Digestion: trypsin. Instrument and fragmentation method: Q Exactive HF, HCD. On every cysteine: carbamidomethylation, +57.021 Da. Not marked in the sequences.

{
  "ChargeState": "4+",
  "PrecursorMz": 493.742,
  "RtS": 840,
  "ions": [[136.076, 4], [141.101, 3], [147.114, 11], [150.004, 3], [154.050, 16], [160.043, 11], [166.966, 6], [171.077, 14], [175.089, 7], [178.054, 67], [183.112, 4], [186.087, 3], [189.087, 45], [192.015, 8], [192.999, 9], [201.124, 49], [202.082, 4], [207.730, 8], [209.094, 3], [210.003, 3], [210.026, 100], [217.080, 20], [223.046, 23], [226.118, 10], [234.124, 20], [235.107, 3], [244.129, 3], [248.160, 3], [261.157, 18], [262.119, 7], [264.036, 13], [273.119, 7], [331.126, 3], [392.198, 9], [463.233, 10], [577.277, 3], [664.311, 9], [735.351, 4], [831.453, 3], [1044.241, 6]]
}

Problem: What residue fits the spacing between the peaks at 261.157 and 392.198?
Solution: That is a gap of 131.041, so it matches methionine (M) (residue mass 131.040).

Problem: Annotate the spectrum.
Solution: 147.114 y1 | 189.087 a2 | 217.080 b2 | 244.129 y2-NH3 | 261.157 y2 | 273.119 internal-ASN | 331.126 b3 | 392.198 y3 | 463.233 y4 | 577.277 y5 | 664.311 y6 | 735.351 y7

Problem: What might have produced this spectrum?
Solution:
1) SENFSSKTKDLASNAMNK [near certain, 99%]

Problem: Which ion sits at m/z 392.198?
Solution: Ion: y3. m/z: 392.198. Corresponds to the last 3 residues (MNK), charge 1+.

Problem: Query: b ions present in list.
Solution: b2 and b3.